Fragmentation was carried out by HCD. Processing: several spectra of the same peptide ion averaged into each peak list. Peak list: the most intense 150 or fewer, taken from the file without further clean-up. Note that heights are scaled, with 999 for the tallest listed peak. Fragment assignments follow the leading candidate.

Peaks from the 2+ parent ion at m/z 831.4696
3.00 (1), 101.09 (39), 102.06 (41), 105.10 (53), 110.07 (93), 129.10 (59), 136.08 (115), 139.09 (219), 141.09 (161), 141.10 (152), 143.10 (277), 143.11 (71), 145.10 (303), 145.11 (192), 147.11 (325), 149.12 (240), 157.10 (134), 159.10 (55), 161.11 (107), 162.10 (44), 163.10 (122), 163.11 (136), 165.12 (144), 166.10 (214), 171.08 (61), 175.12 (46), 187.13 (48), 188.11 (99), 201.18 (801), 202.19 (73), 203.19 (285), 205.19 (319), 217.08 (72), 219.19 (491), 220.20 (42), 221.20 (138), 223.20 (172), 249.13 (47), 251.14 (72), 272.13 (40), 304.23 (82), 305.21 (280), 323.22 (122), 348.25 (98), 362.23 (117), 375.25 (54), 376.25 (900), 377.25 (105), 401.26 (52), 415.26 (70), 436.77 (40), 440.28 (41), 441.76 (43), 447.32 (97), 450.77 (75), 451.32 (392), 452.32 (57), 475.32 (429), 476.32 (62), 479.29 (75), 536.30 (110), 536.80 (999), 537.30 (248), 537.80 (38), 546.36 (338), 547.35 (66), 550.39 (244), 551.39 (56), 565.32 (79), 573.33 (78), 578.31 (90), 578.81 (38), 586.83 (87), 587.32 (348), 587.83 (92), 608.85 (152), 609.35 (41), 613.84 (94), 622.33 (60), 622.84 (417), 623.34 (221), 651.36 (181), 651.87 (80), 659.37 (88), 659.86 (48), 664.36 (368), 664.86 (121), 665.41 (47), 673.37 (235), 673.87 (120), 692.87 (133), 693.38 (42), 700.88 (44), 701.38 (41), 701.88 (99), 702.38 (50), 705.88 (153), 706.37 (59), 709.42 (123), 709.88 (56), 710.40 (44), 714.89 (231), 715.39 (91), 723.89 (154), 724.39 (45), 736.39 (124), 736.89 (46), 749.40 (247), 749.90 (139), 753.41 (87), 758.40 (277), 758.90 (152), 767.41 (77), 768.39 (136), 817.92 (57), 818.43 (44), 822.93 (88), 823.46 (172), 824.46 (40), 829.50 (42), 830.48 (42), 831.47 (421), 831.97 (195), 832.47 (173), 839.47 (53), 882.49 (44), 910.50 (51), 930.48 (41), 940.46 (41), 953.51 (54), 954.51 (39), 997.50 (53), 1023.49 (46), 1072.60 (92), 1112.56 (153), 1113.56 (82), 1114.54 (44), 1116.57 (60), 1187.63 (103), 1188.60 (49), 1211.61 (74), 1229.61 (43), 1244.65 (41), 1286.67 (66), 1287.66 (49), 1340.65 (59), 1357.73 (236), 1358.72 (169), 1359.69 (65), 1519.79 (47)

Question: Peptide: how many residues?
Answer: Its length is 10 residues.

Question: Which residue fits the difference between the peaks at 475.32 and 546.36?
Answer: Spacing 71.04 -> alanine (A), residue mass 71.04.

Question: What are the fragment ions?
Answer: 451.32 y1; 550.39 y2; 665.41 y3; 839.47 y5; 953.51 y6; 1116.57 y7; 1187.63 y8; 1286.67 y9; 376.25 b1; 475.32 b2; 546.36 b3; 709.42 b4; 823.46 b5; 910.50 b6; 997.50 b7; 1112.56 b8; 1211.61 b9; 348.25 a1; 447.32 a2; 882.49 a6; 822.93 prec-NH3²⁺; 831.47 prec²⁺; 136.08 imm. Y; 305.21 cleaved tag; 377.25 b1 iso1; 452.32 y1 iso1; 476.32 b2 iso1; 547.35 b3 iso1; 551.39 y2 iso1; 824.46 b5 iso1; 831.97 prec²⁺ iso1; 832.47 prec²⁺ iso2; 954.51 y6 iso1; 1113.56 b8 iso1; 1287.66 y9 iso1

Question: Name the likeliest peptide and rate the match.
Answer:
  [iTRAQ8plex]-AVAYNSSDVK[iTRAQ8plex] (almost certain)

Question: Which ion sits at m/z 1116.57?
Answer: At m/z 1116.57: y7, corresponding to the last 7 residues (YNSSDVK), charge 1+.

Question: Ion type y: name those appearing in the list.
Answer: y1, y2, y3, y5, y6, y7, y8 and y9.